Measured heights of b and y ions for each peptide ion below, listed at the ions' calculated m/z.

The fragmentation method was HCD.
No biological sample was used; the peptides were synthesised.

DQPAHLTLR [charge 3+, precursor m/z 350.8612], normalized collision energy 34
807.484 → 16 <y7>
710.431 → 238 <y6>
639.394 → 311 <y5>
502.335 → 811 <y4>
404.245 → 248 <y7^2>
389.251 → 568 <y3>
355.719 → 302 <y6^2>
320.200 → 999 <y5^2>
288.203 → 272 <y2>
244.093 → 129 <b2>
175.119 → 763 <y1>

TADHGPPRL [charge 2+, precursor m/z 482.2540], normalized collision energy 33
862.453 → 19 <y8>
791.416 → 148 <y7>
676.389 → 234 <y6>
579.252 → 20 <b6>
539.330 → 999 <y5>
482.309 → 327 <y4>
482.199 → 34 <b5>
431.730 → 113 <y8^2>
425.178 → 105 <b4>
416.707 → 101 <b8^2>
396.212 → 238 <y7^2>
385.256 → 43 <y3>
338.698 → 484 <y6^2>
288.203 → 26 <y2>
288.119 → 47 <b3>
173.092 → 102 <b2>
132.102 → 12 <y1>

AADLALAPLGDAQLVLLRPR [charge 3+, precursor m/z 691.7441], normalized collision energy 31
966.075 → 73 <y18^2>
908.562 → 67 <y17^2>
852.020 → 532 <y16^2>
816.501 → 686 <y15^2>
759.959 → 682 <y14^2>
724.441 → 999 <y13^2>
675.914 → 21 <y12^2>
626.351 → 53 <b7>
619.372 → 36 <y11^2>
590.862 → 9 <y10^2>
555.314 → 97 <b6>
533.348 → 108 <y9^2>
442.230 → 177 <b5>
371.193 → 152 <b4>
272.172 → 16 <y2>
258.108 → 256 <b3>
175.119 → 11 <y1>
143.081 → 51 <b2>